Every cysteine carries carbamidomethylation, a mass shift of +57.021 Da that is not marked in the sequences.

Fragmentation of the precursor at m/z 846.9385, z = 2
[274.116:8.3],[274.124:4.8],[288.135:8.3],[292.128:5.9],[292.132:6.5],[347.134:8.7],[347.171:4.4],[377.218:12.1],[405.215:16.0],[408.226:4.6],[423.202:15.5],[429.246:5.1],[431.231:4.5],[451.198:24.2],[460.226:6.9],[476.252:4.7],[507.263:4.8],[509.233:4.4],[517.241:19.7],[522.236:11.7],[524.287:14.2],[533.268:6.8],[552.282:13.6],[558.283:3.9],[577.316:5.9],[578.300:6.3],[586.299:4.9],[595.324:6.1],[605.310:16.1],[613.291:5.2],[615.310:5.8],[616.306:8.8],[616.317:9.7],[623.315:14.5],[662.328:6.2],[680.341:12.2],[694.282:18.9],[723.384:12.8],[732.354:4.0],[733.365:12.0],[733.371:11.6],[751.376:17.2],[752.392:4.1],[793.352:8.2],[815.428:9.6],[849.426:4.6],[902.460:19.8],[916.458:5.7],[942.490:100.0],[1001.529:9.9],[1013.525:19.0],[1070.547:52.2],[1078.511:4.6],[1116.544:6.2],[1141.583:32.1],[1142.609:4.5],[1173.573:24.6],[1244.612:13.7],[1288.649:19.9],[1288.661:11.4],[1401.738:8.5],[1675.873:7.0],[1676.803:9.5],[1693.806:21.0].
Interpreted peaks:
- y6+, 732.354
- y8+, 942.490
- y9+, 1013.525
- y9++, 507.263
- y10+, 1070.547
- y11+, 1141.583
- y12+, 1288.649
- y13+, 1401.738
- b3+, 292.128
- b4+, 405.215
- b5+, 552.282
- b6+, 623.315
- b7+, 680.341
- b8+, 751.376
- b3-H2O+, 274.116
- b6-H2O+, 605.310
- b7-H2O+, 662.328
- b8-H2O+, 733.365
- a4+, 377.218
- a5+, 524.287
- a6+, 595.324
- a8+, 723.384
- internal FAGA, 347.171
- internal FLF, 408.226
Top candidate: GSFLFAGAPLDNDQIK - high, 90%
Mods: none | Chemical formula: C77H117N19O24 | Calculated monoisotopic mass: 1691.8519 Da | Precursor error: +6.2 ppm | Matched intensity: 53% | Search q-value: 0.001 | Precursor neutral mass: 1691.862 Da | Termini: one end was not made by the enzyme

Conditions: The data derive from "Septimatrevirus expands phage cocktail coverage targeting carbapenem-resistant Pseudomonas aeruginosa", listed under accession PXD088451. Peptides were generated by digestion with trypsin. For these measurements the instrument was timsTOF HT.